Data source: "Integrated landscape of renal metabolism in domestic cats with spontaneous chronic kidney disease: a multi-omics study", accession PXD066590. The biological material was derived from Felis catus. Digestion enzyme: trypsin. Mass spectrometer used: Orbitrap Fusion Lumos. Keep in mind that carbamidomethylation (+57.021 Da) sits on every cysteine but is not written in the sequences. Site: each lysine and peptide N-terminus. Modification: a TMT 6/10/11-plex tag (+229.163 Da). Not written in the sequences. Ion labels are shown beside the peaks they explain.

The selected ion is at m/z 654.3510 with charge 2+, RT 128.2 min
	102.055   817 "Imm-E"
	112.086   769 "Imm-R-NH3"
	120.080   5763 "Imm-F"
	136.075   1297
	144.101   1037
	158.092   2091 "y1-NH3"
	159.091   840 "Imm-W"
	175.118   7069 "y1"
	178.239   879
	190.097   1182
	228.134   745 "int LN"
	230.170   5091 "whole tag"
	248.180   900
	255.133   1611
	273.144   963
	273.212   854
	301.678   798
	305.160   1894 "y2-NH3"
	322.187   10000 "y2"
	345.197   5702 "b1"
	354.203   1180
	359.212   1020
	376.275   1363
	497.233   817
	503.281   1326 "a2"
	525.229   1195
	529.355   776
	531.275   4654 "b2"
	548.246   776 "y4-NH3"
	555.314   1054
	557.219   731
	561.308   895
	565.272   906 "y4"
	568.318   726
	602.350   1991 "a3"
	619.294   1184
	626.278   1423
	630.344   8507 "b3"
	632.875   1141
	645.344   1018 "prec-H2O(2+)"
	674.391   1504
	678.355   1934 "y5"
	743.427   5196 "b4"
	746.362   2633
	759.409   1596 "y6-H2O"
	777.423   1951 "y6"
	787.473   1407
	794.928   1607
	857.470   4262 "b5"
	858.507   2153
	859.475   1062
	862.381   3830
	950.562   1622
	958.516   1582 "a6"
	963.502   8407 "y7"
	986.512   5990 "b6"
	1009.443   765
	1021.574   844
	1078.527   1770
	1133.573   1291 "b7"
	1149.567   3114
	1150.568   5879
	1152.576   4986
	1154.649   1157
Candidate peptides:
  DWVLNEFR, secure
Calculated monoisotopic mass: 1306.6873 Da
Error: +0.1 ppm
From protein: RNA helicase (DDX17, A0ABI7YED6)
Organism: Felis catus